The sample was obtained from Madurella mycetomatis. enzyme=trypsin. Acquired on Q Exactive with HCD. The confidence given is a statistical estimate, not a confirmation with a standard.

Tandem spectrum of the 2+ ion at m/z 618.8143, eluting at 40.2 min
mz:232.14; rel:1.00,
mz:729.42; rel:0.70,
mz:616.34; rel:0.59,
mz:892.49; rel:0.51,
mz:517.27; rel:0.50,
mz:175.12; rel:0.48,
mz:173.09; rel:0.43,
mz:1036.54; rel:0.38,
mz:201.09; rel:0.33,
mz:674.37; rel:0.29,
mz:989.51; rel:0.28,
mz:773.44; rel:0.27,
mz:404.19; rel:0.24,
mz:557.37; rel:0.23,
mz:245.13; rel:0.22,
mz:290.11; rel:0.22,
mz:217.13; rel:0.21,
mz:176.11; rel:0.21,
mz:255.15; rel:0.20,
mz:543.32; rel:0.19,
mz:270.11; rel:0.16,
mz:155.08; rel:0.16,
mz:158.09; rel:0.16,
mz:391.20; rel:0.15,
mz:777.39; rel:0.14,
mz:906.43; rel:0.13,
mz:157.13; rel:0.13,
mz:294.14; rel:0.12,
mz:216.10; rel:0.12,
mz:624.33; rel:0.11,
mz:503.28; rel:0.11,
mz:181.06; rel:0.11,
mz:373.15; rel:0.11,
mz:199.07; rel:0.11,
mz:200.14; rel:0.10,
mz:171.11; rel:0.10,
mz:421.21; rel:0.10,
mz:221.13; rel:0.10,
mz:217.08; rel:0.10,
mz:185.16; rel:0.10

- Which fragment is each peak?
  - y1-NH3+, 158.09
- internal LG, 171.11
- a2+, 173.09
- y1+, 175.12
- b2+, 201.09
- y2+, 232.14
- y4+, 404.19
- internal GSYL, 421.21
- y5+, 517.27
- y6+, 616.34
- y7+, 729.42
- y8+, 892.49
- y10+, 1036.54

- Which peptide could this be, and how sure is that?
    AEGSYLVLGDGR | near certain

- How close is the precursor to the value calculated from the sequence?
  Theoretical m/z = 618.8146, thus error = -0.5 ppm.

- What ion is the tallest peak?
  m/z 232.14 is due to y2+, that is, the last 2 residues (GR), charge 1+.